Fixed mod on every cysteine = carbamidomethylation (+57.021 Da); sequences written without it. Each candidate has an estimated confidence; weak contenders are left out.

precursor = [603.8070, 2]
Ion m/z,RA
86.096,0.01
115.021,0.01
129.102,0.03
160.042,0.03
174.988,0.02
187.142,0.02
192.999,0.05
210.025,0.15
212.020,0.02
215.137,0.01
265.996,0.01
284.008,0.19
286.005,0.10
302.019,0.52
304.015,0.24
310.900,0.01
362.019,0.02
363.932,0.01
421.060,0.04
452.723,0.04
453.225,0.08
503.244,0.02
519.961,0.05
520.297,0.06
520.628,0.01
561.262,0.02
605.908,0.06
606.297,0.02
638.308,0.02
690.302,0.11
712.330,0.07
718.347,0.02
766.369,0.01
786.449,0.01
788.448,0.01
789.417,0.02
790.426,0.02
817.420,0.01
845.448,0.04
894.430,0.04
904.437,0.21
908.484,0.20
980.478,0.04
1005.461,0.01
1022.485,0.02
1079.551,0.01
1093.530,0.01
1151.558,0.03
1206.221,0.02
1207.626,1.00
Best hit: LAQQQQAYEK 90%
Mods: none; Elemental formula: C52H83N15O18; Error: -3.8 ppm; Cleavages seen: 5 of 9; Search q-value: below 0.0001; Measured neutral mass: 1205.599 Da; Stretches of unproven order: Q6-K10
Peak annotations: 86.096 (L/I immonium); 129.102 (y1-H2O); 638.308 (y5); 766.369 (y6); 894.430 (y7); 1005.461 (y8-NH3); 1022.485 (y8); 1093.530 (y9)

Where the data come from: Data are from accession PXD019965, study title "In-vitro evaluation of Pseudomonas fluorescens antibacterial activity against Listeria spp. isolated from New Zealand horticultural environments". Sample species: Pseudomonas fluorescens. Sample details: material: cells; medium: BHI broth; time: 24 h growth; extract: whole-cell lysate, tryptic digest. enzyme=trypsin. Instrument of acquisition: TripleTOF 6600.